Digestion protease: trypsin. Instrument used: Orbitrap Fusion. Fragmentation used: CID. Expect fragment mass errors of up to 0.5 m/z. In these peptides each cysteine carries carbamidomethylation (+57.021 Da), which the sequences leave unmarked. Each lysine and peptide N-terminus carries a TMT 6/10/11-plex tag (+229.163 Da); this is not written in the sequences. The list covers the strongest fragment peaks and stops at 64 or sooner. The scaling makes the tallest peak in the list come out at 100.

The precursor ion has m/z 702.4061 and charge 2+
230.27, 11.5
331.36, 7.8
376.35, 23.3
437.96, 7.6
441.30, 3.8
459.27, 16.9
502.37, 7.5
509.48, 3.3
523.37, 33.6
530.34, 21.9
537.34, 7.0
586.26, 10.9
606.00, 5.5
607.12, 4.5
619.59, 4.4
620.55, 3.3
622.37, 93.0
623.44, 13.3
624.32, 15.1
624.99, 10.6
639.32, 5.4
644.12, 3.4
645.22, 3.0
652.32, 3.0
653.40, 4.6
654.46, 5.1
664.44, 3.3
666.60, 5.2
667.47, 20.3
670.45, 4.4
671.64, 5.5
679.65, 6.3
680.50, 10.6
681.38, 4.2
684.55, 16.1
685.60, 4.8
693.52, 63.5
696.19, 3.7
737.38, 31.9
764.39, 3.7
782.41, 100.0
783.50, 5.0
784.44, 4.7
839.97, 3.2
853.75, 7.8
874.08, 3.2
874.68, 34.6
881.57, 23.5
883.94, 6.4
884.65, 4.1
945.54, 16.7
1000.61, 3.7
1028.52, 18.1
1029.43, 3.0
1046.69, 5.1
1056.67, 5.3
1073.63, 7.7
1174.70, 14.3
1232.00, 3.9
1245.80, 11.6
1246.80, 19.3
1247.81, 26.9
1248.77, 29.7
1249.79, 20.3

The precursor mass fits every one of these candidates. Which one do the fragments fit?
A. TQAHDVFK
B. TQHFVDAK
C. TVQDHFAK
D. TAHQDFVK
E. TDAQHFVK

A, which is TQAHDVFK. The b and y ion matches total 17 for A, 7 for B, 5 for C, 9 for D and 8 for E.

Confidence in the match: 0.99
Identified fragments:
y1+	376.35
y2+	523.37
y3+	622.37
y4+	737.38
y5+	874.68
y5++	437.96
y6+	945.54
y7+	1073.63
y7++	537.34
b1+	331.36
b2+	459.27
b3+	530.34
b4+	667.47
b5+	782.41
b6+	881.57
b7+	1028.52
y7-NH3+	1056.67
b2-H2O+	441.30
b5-H2O+	764.39
a3+	502.37
a7+	1000.61
precursor-H2O++	693.52
y3+ iso1	623.44
b5+ iso1	783.50
b7+ iso1	1029.43